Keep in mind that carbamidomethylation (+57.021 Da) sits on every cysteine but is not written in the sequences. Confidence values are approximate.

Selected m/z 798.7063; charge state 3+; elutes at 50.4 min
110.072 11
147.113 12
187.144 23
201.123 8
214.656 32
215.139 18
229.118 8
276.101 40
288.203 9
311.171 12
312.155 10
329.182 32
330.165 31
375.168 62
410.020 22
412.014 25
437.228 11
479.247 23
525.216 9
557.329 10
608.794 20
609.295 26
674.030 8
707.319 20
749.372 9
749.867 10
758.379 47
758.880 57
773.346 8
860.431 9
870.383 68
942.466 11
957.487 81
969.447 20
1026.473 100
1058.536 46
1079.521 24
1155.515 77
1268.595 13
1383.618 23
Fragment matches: 147.113 [y1 +K]; 557.329 [y5]; 860.431 [y8 +ESS]; 957.487 [y9 +P]; 479.247 [y9^2]; 1058.536 [y10 +T]; 276.101 [b2 +M(ox)Q]; 375.168 [b3 +V]; 773.346 [b7]; 201.123 [y2-NH3]; 311.171 [b3-CH4SO]
Interpretation: M(ox)QVPTAEEM(ox)SSLTPESSPELAK
Confidence in the match: strong, 90%
Other contenders: none close
Modifications: oxidation on M1 and oxidation on M9; Theoretical neutral mass: 2393.0978 Da; Mass error: -0.3 ppm; Matched intensity: 29%; Bond coverage: 8 of 21; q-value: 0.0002; Protein match: Serine/threonine-protein kinase BRSK1 (Brsk1, Q5RJI5); Neutral mass: 2393.097 Da; Residues the ladder does not order: M1-Q2, P4-E7, E8-L12, E15-S17, P18-A21

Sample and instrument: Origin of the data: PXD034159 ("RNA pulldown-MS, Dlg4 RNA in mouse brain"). The sample is from Mus musculus. The digesting enzyme was trypsin. Instrument | Q Exactive HF.